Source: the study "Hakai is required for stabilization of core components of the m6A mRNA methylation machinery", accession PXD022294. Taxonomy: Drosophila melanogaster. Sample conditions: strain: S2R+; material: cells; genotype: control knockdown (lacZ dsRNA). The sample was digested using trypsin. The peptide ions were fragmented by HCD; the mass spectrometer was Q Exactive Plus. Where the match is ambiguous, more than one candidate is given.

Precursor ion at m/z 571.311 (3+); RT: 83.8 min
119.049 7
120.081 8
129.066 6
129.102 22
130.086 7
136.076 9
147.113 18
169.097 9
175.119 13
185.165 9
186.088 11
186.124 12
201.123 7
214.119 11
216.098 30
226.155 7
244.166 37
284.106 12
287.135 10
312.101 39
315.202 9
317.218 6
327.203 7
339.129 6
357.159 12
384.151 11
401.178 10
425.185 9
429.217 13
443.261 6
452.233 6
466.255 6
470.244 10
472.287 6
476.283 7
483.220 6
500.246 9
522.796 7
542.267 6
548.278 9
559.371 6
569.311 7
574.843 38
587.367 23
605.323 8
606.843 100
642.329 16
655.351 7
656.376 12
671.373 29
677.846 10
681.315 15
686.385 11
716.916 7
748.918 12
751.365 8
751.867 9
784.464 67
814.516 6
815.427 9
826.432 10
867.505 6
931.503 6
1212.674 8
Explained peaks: y1 = 175.12, b2 = 216.10, b3 = 287.14, internal-KPT = 327.20, b4-NH3 = 384.15, b4 = 401.18, internal-PALM(+15.99) = 429.22, y8²⁺ = 466.26, y4 = 472.29, b5-NH3 = 483.22, b5 = 500.25, y9²⁺ = 522.80, y11-CH4SO²⁺ = 574.84, y11²⁺ = 606.84, y12²⁺ = 656.38, y14-CH4SO²⁺ = 716.92, y14²⁺ = 748.92, y7 = 784.46, y8-CH4SO = 867.51, y8 = 931.50, y11 = 1212.67
Best hit: TNANVPALM(+15.99)PSKPTVR
Assignment confidence: very high
Mods: oxidation on M9
Formula: C73H126N22O23S
Monoisotopic mass: 1710.9087 Da
Share of listed intensity explained: 44%
Bond coverage: 9 of 15
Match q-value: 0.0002
Neutral mass: 1710.911 Da
Stretches of unproven order: T1-N2, P6-A7, P10-K12, P13-V15